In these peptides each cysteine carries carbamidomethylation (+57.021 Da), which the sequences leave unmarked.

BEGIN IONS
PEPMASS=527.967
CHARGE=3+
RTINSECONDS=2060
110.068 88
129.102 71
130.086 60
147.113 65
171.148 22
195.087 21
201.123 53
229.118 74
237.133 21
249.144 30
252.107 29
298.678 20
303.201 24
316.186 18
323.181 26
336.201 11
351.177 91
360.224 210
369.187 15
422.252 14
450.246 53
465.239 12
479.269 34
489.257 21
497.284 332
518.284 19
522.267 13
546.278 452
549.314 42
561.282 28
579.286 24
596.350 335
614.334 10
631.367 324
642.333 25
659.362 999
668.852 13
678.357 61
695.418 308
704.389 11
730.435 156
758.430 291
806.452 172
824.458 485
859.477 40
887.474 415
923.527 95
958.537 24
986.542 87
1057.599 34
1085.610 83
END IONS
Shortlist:
1. RQFGGLVEVVHGGVK [99%]
PTMs: none
Monoisotopic mass: 1580.8787 Da
Bonds covered: 11 of 14
Source protein: FAD/NAD(P)-binding domain-containing protein (SMACR_08620, A0A8S8ZHC3)
Location: 296-310
Protein's organism: Sordaria macrospora
Observed mass: 1580.879 Da
Marked peaks:
m/z 147.113: y1
m/z 303.201: y3
m/z 360.224: y4
m/z 497.284: y5
m/z 249.144: y5²⁺
m/z 596.350: y6
m/z 298.678: y6²⁺
m/z 695.418: y7
m/z 824.458: y8
m/z 923.527: y9
m/z 489.257: b4
m/z 546.278: b5
m/z 659.362: b6
m/z 758.430: b7
m/z 887.474: b8
m/z 986.542: b9
m/z 1085.610: b10
m/z 668.852: b13²⁺
m/z 129.102: y1-H2O
m/z 130.086: y1-NH3
m/z 806.452: y8-H2O
m/z 704.389: y14-H2O²⁺
m/z 642.333: b6-NH3
m/z 518.284: a5
m/z 631.367: a6
m/z 730.435: a7
m/z 859.477: a8
m/z 195.087: int(HG)
m/z 201.123: int(VE-CO)
m/z 229.118: int(VE)
m/z 237.133: int(VH)
m/z 252.107: int(HGG)
m/z 336.201: int(VVH)
m/z 351.177: int(VHGG)

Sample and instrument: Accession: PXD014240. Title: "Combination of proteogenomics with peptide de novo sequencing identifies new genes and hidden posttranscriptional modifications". Sample origin: Sordaria macrospora. The peptides result from digestion with trypsin.